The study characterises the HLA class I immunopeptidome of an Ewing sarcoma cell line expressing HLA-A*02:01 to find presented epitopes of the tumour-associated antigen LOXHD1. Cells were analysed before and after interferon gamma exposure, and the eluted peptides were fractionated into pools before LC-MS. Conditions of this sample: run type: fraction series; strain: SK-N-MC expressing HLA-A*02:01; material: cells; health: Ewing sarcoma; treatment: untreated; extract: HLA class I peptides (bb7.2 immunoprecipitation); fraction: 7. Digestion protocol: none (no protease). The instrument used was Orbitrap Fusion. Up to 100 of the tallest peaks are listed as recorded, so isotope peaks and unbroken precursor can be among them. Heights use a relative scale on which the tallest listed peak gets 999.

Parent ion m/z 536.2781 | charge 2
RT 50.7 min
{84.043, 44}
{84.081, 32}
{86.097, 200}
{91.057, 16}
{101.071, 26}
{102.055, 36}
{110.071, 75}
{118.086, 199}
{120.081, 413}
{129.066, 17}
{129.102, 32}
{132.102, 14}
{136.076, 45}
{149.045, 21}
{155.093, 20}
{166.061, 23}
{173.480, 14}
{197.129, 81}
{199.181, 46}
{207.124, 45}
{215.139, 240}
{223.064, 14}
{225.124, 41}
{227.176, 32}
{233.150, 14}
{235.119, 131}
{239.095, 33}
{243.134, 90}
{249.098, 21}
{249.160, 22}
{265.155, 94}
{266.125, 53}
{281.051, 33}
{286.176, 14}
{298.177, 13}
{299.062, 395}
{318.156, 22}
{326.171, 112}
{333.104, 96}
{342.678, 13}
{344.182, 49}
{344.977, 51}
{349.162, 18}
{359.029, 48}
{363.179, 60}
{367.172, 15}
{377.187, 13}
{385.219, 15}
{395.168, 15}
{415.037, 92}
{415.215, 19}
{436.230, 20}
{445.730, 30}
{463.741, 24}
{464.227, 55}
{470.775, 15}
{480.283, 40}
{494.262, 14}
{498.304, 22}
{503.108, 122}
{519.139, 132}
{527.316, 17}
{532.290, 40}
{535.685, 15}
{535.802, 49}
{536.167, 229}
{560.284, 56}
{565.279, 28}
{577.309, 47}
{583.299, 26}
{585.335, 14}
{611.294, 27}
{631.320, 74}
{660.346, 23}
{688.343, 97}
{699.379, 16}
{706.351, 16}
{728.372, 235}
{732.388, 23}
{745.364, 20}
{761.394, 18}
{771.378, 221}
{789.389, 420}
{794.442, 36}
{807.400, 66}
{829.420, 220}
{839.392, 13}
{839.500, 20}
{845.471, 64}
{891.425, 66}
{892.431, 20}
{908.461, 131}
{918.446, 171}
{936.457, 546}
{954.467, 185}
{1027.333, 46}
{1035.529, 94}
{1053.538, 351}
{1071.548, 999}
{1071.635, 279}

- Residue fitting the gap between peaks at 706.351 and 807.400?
  Taking the difference yields 101.049, in agreement with threonine (T), residue mass 101.048.

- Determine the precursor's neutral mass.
  That works out to 1070.542 Da: (m/z − 1.00728) × 2.

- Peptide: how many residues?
  It contains 9 residues.

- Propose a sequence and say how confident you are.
  ELTPHQTFV
Confidence: 0.99
Lower-ranked matches: none

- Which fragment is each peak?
  118.086 y1, 265.155 y2, 494.262 y4, 631.320 y5, 728.372 y6, 829.420 y7, 415.215 y7^2, 243.134 b2, 344.182 b3, 706.351 b6, 807.400 b7, 954.467 b8, 225.124 b2-H2O, 326.171 b3-H2O, 560.284 b5-H2O, 688.343 b6-H2O, 789.389 b7-H2O, 936.457 b8-H2O, 102.055 a1, 215.139 a2, 1071.548 precursor, 207.124 PH-CO internal, 235.119 PH internal, 266.125 HQ internal, 349.162 HQT-H2O internal, 363.179 PHQ internal, 367.172 HQT internal, 464.227 TPHQ internal, 611.294 PHQTF internal, 86.097 immonium L/I, 101.071 immonium Q, 110.071 immonium H, 120.081 immonium F

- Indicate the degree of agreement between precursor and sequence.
  Referenced to the computed m/z of 536.2771, the error is +1.9 ppm.